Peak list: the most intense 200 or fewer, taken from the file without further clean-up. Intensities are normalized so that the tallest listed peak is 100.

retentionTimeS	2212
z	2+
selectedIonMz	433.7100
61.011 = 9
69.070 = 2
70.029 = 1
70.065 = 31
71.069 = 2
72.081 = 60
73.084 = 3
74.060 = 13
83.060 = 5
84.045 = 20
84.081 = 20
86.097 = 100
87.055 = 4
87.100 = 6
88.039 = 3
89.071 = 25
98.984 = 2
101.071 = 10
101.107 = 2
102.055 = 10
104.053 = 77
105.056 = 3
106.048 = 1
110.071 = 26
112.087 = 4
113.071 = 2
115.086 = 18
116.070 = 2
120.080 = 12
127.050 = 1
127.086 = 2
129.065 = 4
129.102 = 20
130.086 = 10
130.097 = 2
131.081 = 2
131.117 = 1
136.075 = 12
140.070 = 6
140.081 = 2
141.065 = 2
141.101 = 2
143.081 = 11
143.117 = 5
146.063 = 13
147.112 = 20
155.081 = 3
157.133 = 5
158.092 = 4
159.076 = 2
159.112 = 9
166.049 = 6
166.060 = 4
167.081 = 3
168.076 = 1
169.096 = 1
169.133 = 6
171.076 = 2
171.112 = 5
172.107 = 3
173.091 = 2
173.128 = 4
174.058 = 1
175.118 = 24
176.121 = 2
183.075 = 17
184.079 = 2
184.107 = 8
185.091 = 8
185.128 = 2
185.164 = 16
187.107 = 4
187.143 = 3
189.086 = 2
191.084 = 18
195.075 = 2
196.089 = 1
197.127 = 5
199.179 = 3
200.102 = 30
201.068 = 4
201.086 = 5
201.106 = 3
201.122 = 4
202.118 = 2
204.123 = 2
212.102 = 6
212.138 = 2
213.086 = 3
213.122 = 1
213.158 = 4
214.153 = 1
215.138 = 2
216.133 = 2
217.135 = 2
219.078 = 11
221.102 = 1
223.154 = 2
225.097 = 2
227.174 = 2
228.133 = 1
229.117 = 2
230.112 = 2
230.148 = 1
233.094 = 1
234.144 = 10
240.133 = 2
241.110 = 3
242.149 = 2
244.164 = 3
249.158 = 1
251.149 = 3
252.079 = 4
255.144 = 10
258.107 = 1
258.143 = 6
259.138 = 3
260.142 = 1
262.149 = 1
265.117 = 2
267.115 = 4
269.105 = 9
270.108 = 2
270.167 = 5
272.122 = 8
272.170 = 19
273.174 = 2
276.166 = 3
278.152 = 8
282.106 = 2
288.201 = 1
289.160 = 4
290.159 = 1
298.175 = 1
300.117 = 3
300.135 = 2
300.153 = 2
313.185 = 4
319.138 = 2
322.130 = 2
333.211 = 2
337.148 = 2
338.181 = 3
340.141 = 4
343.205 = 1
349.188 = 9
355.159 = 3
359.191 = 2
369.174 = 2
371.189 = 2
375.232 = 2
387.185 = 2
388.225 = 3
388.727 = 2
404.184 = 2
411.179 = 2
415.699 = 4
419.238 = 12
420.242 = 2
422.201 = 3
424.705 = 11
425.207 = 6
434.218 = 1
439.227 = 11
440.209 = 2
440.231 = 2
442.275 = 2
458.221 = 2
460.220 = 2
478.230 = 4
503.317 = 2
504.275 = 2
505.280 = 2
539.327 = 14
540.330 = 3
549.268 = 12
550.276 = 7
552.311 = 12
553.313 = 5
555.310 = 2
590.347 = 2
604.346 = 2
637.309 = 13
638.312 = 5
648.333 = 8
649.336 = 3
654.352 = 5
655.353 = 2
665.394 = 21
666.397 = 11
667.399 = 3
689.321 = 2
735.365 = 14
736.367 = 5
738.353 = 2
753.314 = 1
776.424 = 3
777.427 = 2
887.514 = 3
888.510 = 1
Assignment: MSVAEAMK
Confidence: almost certain
Theoretical neutral mass: 865.4038 Da
Precursor mass error: +1.9 ppm
Share of listed intensity explained: 31%
Bonds covered: 7 of 7
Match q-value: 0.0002
From protein: Desmoplakin b (LOC115591463, A0A671W225)
Location: 4511-4518
Stretches of unproven order: none
Annotation:
147.112: y1
278.152: y2
349.188: y3
478.230: y4
549.268: y5
648.333: y6
735.365: y7
219.078: b2
129.102: y1-18
130.086: y1-17
260.142: y2-18
460.220: y4-18
201.068: b2-18
300.135: b3-18
191.084: a2
424.705: parent-18^2
240.133: int. SVA-18
258.143: int. SVA
272.122: int. AEA
300.153: int. VAE
371.189: int. VAEA
387.185: int. SVAE
72.081: imm(V)
84.045: imm(E-18)
84.081: imm(K-17)
101.107: imm(K)
102.055: imm(E)
104.053: imm(M)
73.084: imm(V) iso1
105.056: imm(M) iso1
425.207: parent-18^2 iso1
550.276: y5 iso1
649.336: y6 iso1
736.367: y7 iso1

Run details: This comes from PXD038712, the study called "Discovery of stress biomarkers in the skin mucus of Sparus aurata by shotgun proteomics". Organism of origin: Sparus aurata. Sample details: material: skin mucus; treatment: hypoxia. Enzyme used for proteolysis: trypsin. The instrument was Q Exactive.